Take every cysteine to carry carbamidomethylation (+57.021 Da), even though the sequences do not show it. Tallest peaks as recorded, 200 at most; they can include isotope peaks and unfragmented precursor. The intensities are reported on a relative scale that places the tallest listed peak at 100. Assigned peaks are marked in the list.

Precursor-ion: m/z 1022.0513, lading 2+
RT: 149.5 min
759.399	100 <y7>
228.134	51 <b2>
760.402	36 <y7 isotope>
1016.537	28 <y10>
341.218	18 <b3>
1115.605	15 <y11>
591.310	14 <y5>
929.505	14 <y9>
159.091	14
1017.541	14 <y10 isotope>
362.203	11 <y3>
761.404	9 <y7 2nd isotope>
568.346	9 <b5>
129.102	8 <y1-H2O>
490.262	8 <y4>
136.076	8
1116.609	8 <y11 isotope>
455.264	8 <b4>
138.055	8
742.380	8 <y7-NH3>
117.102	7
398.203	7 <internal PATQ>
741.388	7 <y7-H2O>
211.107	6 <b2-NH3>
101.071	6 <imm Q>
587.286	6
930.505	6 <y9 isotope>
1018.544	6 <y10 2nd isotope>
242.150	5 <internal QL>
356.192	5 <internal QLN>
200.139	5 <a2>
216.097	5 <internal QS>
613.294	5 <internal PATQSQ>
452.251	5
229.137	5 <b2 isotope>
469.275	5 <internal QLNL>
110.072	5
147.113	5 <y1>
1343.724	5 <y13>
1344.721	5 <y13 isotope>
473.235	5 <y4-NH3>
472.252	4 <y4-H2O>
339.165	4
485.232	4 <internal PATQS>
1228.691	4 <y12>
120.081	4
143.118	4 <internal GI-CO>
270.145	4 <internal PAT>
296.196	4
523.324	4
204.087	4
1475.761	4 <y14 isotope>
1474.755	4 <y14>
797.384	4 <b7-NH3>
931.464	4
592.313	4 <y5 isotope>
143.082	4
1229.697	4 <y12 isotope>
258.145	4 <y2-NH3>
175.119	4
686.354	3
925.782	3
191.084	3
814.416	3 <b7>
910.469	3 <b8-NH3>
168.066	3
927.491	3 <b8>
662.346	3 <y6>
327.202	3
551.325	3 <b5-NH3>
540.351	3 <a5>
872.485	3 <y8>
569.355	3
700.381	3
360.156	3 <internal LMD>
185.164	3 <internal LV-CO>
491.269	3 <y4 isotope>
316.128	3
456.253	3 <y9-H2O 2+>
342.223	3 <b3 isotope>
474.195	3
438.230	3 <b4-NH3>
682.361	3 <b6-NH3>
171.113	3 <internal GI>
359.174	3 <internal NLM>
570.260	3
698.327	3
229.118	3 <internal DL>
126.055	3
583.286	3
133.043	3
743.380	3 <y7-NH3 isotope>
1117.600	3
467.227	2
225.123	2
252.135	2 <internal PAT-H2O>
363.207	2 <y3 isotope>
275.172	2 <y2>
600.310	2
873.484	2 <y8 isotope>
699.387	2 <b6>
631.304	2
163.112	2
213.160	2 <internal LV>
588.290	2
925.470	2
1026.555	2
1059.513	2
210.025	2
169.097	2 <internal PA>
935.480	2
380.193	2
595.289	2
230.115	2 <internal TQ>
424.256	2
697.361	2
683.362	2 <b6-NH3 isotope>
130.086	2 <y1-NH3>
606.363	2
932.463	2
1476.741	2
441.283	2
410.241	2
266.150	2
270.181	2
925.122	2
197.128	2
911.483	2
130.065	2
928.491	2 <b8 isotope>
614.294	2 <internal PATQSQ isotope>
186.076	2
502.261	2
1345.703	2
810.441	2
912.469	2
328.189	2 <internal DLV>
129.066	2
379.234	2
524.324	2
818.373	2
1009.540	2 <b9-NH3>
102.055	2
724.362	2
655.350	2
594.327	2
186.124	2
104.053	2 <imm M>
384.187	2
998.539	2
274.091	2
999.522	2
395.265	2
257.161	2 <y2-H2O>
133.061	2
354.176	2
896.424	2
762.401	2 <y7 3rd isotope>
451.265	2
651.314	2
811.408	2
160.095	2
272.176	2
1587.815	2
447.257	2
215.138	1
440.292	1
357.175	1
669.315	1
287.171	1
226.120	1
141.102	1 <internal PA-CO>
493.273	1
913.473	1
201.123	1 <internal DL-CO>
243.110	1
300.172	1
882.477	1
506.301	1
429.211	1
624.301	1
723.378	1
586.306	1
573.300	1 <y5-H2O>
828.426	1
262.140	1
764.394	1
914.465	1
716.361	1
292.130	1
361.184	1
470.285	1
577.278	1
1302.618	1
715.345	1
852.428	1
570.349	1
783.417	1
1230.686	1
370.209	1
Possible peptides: {"VQLNLMDLVSGIPATQSQK at M+1": "90%"}
Modifications: none; Formula: C88H152N24O29S; Calculated mass: 2041.0878 Da; Cleavages seen: 17 of 18; Organism: Homo sapiens; Stretches of unproven order: V1-Q2

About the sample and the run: In terms of species, the sample is from Homo sapiens. Digestion protease: trypsin. Fragmentation: HCD.